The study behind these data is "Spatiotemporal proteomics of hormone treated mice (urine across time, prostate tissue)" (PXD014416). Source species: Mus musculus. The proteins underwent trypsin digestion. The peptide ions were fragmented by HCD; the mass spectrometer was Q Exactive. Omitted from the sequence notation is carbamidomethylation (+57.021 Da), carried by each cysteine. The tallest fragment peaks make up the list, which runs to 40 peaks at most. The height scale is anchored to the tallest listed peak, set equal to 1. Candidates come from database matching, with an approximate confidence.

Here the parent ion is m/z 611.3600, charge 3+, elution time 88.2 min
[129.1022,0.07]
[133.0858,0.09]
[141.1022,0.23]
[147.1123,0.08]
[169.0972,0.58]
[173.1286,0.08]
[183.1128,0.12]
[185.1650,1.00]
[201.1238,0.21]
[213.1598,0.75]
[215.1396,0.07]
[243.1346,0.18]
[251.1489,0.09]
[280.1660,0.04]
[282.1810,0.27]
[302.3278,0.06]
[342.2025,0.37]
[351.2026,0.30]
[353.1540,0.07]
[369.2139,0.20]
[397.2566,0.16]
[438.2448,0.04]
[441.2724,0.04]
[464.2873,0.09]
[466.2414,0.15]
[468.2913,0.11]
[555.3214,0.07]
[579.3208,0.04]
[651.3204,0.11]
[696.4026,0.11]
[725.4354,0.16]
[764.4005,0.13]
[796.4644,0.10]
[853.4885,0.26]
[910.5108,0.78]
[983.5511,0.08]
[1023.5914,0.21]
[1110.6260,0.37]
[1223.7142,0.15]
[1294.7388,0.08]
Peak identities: y1 (147.1123) | y3 (397.2566) | y4 (468.2913) | y5 (555.3214) | y7 (725.4354) | y8 (796.4644) | y9 (853.4885) | y10 (910.5108) | y11 (1023.5914) | y12 (1110.6260) | y13 (1223.7142) | y14 (1294.7388) | y15++ (696.4026) | b2 (213.1598) | b3 (342.2025) | b4 (441.2724) | y1-H2O (129.1022) | a2 (185.1650) | internal PA-CO (141.1022) | internal PA (169.0972) | internal LS-CO (173.1286) | internal LS-H2O (183.1128) | internal LS (201.1238) | internal LE-CO (215.1396) | internal LE (243.1346) | internal HL (251.1489) | internal PAL (282.1810) | internal GSAH (353.1540) | internal PALS (369.2139)
Candidates:
#1 VLEVPALSLGGAIGSAHLK - 99%
Share of listed intensity explained: 86%
From protein: Synemin (Synm, Q70IV5)
Order not shown by the fragments: V1-L2, I13-G14, H17-L18